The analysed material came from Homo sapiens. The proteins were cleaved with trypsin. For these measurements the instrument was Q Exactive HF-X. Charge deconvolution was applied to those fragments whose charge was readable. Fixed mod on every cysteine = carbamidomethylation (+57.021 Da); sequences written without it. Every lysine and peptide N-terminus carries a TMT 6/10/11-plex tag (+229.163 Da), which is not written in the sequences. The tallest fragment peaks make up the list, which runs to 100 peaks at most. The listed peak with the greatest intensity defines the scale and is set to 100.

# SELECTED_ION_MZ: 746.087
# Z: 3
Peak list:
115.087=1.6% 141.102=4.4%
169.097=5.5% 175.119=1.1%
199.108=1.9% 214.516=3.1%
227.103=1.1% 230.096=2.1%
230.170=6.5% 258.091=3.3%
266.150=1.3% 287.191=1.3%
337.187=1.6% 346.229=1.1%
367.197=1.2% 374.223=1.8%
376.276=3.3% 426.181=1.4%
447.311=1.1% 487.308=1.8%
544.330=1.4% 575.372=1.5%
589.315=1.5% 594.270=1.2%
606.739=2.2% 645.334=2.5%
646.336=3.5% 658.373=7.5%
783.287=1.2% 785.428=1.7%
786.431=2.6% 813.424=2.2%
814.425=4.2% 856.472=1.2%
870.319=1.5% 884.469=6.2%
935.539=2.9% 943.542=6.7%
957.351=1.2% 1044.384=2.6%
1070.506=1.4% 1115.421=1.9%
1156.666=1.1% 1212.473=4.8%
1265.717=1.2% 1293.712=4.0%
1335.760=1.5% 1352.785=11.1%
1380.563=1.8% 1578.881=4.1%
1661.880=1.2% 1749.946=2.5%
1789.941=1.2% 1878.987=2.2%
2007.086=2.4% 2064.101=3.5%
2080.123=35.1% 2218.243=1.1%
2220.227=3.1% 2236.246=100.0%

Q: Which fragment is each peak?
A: y1 at 376.276, y2 at 447.311, y3 at 575.372, y7 at 943.542, y9 at 1156.666, y11 at 1352.785, y13 at 1578.881, y15 at 1749.946, b1 at 287.191, b2 at 374.223, b3 at 487.308, b4 at 544.330, b5 at 658.373, b7 at 884.469, b11 at 1293.712, b15 at 1661.880, b16 at 1789.941, y11-NH3 at 1335.760, a2 at 346.229, a7 at 856.472, a11 at 1265.717, precursor at 2236.246, cleaved tag at 230.170

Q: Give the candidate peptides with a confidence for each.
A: GSLGNPEPVGRPAAEQAK
Reliability: 0.99
Close rivals: none found

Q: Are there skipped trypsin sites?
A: Zero missed sites.

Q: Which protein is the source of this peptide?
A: Centrosomal protein of 170 kDa protein B (CEP170B, Q9Y4F5), residues 1145 to 1162.

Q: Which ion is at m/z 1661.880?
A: The ion b15 gives the peak at m/z 1661.880; it corresponds to the first 15 residues (GSLGNPEPVGRPAAE), charge 1+.